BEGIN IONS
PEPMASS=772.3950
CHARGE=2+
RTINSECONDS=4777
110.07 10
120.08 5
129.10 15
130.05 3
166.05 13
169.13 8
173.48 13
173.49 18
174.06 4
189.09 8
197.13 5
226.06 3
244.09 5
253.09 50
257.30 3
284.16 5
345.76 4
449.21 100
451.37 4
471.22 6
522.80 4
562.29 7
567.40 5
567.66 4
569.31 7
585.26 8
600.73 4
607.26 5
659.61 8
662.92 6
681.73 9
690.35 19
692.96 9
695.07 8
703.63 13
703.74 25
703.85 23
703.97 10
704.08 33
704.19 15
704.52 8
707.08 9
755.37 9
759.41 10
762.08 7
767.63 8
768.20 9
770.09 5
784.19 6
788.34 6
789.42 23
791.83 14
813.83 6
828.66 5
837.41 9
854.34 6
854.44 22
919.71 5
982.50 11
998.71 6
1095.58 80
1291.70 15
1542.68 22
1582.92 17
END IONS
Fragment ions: 166.05 (y1), 253.09 (y2), 449.21 (y4), 562.29 (y5), 690.35 (y6), 789.42 (y7), 471.22 (b5), 585.26 (b6), 755.37 (b8), 854.44 (b9), 982.50 (b10), 1095.58 (b11), 1291.70 (b13), 189.09 (y2-64), 837.41 (b9-17), 129.10 (a2), 169.13 (PV-28 internal), 197.13 (PV internal), 244.09 (QD internal), 284.16 (PVS internal)
Proposed peptide: GVQDANGLVQIPVSM[Oxidation] 99%
PTMs: oxidation on M15; Chemical formula: C65H110N18O23S; Theoretical neutral mass: 1542.7712 Da; Mass error: +2.8 ppm; Intensity explained: 51%; Bond coverage: 8 of 14; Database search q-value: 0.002; Neutral mass: 1542.775 Da

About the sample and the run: The sample was sourced from Homo sapiens. Sample details: run type: fraction series; strain: SK-N-MC expressing HLA-A*02:01; material: cells; health: Ewing sarcoma; treatment: untreated; extract: HLA class I peptides (bb7.2 immunoprecipitation); fraction: 6. No protease was used to prepare these peptides. Data were collected on Orbitrap Fusion.